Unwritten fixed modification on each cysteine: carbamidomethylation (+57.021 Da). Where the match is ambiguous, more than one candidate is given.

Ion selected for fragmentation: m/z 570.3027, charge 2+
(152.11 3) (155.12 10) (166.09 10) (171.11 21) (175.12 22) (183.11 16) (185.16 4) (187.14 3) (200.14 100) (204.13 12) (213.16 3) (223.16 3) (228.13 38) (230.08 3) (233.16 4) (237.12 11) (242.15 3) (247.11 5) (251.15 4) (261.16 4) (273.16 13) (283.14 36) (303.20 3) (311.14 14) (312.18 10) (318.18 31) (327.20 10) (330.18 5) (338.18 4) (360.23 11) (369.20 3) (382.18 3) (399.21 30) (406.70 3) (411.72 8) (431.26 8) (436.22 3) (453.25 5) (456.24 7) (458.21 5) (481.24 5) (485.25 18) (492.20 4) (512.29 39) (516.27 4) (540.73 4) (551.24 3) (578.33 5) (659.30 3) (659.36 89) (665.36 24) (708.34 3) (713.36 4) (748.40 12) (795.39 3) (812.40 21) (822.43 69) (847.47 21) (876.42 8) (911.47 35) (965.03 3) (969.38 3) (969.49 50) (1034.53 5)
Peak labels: 659.36 is y5 | 822.43 is y6 | 969.49 is y7 | 512.29 is y4 | 283.14 is internal-FY-CO | 318.18 is b3 | 399.21 is y3 | 175.12 is y1 | 171.11 is b2 | 485.25 is y7^2 | 311.14 is internal-FY | 312.18 is y2 | 411.72 is y6^2 | 330.18 is y5^2 | 458.21 is internal-FYF | 453.25 is a4 | 481.24 is b4 | 261.16 is internal-IF | 338.18 is internal-LSH | 233.16 is internal-IF-CO | 382.18 is y3-NH3
Interpretation: GIFYFLSHR (very high, 99%)
Modifications: none | Chemical formula: C56H78N14O12 | Calculated mass: 1138.5924 Da | Error: -1.3 ppm | Matched intensity: 51%
Probable second peptide in the scan: NIVM[+15.9949]SFAGVGK/2 at m/z 569.80, with 204.13 is y2 | 228.13 is b2 | 303.20 is y3 | 327.20 is b3 | 360.23 is y4 | 431.26 is y5 | 578.33 is y6 | 665.36 is y7 | 708.34 is b6 | 812.40 is y8 | 911.47 is y9

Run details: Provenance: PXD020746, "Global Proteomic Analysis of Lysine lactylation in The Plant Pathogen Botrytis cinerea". The sample: organism: Botrytis cinerea; strain: B05.10; material: mycelium; genotype: wild type; medium: YEPD; extract: anti-lactyllysine enriched tryptic peptides. Protease for the digest: trypsin. Acquisition details: instrument Q Exactive HF, fragmentation HCD.